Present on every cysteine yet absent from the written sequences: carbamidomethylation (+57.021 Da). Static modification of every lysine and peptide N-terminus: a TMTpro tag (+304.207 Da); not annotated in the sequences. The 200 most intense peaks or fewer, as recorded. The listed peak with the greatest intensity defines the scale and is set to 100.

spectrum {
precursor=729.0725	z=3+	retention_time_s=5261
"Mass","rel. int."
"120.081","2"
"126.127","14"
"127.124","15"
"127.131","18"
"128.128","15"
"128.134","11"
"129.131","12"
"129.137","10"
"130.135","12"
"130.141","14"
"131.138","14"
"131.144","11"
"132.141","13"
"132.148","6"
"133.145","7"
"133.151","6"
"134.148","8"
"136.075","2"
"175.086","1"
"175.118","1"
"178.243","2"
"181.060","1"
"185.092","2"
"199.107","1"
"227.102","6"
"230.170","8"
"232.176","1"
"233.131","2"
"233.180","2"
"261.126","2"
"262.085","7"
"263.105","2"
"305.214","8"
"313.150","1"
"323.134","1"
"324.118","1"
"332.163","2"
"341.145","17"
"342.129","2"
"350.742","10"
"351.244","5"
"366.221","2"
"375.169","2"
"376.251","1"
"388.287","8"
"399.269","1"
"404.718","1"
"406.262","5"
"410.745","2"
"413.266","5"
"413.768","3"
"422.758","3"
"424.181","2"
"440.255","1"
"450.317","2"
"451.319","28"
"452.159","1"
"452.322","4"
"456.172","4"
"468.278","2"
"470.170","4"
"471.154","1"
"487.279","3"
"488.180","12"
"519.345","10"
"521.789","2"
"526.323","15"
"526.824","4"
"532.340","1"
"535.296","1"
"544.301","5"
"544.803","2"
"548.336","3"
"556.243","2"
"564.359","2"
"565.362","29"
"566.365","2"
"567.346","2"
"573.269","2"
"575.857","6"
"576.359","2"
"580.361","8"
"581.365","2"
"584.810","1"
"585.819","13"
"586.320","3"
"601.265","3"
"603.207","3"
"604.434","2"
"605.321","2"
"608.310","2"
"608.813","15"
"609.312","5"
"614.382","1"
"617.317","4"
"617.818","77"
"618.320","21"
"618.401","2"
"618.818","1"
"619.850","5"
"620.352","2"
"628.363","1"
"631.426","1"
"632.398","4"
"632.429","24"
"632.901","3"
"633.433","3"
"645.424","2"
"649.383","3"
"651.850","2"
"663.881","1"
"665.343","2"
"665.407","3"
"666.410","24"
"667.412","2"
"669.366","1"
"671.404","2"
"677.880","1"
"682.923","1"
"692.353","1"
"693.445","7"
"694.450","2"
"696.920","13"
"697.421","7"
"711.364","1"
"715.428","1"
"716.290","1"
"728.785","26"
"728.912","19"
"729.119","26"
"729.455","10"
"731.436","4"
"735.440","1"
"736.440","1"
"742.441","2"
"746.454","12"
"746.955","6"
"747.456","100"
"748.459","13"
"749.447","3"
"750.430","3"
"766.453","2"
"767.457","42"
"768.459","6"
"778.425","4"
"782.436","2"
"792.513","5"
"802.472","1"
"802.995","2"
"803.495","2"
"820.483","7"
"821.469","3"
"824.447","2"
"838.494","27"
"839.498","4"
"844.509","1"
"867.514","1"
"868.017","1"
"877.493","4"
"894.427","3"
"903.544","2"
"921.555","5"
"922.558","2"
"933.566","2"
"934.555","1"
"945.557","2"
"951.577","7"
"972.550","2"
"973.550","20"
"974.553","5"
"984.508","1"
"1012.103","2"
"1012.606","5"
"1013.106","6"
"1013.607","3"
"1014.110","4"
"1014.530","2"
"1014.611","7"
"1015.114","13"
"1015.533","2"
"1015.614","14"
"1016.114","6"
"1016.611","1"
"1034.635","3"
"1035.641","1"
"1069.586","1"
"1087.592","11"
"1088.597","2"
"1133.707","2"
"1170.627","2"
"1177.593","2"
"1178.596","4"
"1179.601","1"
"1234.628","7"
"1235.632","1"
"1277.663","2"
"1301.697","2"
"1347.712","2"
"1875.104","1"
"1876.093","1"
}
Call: TLIDPENM(ox)LATTNK
Estimated probability: 99%
PTMs: oxidation on M8
Theoretical neutral mass: 2184.1957 Da
Cleavages seen: 13 of 13
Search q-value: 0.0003
Taxon: Homo sapiens
Fragment ions:
  451.319 y1 +K
  565.362 y2 +N
  666.410 y3 +T
  767.457 y4 +T
  838.494 y5 +A
  951.577 y6 +L
  406.262 b1 +T
  519.345 b2 +L
  632.429 b3 +I
  747.456 b4 +D
  844.509 b5 +P
  973.550 b6 +E
  1087.592 b7 +N
  1234.628 b8 +M(ox)
  1347.712 b9 +L
  548.336 y2-NH3
  649.383 y3-NH3
  749.447 y4-H2O
  750.430 y4-NH3
  820.483 y5-H2O
  821.469 y5-NH3
  410.745 y5-H2O(2+)
  933.566 y6-H2O
  934.555 y6-NH3
  711.364 y10-NH3(2+)
  1069.586 b7-H2O
  1170.627 b8-CH4SO
  604.434 a3
  945.557 a6
  199.107 internal PE-CO
  227.102 internal PE
  233.131 internal M(ox)L-CO
  261.126 internal M(ox)L
  262.085 internal NM(ox)
  323.134 internal PEN-H2O
  324.118 internal DPE-H2O
  332.163 internal M(ox)LA
  341.145 internal PEN
  342.129 internal DPE
  375.169 internal NM(ox)L
  456.172 internal DPEN
  488.180 internal PENM(ox)
  601.265 internal PENM(ox)L
  305.214 whole tag
  126.127 tag reporter
  127.124 tag reporter
  127.131 tag reporter
  128.128 tag reporter
  128.134 tag reporter
  129.131 tag reporter
  129.137 tag reporter
  130.135 tag reporter
  130.141 tag reporter
  131.138 tag reporter
  131.144 tag reporter
  132.141 tag reporter
  132.148 tag reporter
  133.145 tag reporter
  133.151 tag reporter
  134.148 tag reporter
  452.322 y1 13C
  566.365 y2 13C
  633.433 b3 13C
  667.412 y3 13C
  748.459 b4 13C
  768.459 y4 13C
  839.498 y5 13C
  974.553 b6 13C
  1088.597 b7 13C
  1235.632 b8 13C

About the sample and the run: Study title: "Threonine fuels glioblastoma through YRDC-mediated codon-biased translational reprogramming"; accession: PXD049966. Origin (species): Homo sapiens. The sample: strain: GSC456; material: glioblastoma stem cells; health: glioblastoma; fraction: 04. Enzymatic digestion was performed using trypsin. Setup: Orbitrap Fusion Lumos, HCD.